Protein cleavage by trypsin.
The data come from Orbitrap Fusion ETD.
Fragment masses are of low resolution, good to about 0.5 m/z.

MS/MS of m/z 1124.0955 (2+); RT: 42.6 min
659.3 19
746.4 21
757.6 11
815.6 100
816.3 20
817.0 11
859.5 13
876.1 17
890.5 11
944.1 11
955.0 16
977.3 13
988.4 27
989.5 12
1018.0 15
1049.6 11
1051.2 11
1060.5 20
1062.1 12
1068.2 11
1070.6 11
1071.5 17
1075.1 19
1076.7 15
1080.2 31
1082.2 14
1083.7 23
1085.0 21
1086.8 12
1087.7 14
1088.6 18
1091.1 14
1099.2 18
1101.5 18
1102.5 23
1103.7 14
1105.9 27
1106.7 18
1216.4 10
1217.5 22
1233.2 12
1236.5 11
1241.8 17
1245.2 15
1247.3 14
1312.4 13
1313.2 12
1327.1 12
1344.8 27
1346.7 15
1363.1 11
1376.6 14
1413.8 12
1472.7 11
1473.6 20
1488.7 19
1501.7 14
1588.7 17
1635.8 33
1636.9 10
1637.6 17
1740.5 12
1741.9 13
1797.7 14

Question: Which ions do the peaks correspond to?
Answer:
659.3	y6
746.4	y7
859.5	y8
988.4	y9
989.5	y9 M+1
1018.0	y19^2
1101.5	y10
1216.4	y11
1344.8	y12
1472.7	y14
1501.7	b14
1588.7	b15
1635.8	y15
1636.9	y15 M+1

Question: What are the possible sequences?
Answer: VIAQTVYGAKDIELSPEAQSK
Reliability: 0.99

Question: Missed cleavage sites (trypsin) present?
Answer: Number missed: 1, directly after K10.

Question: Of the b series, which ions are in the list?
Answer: b14 and b15.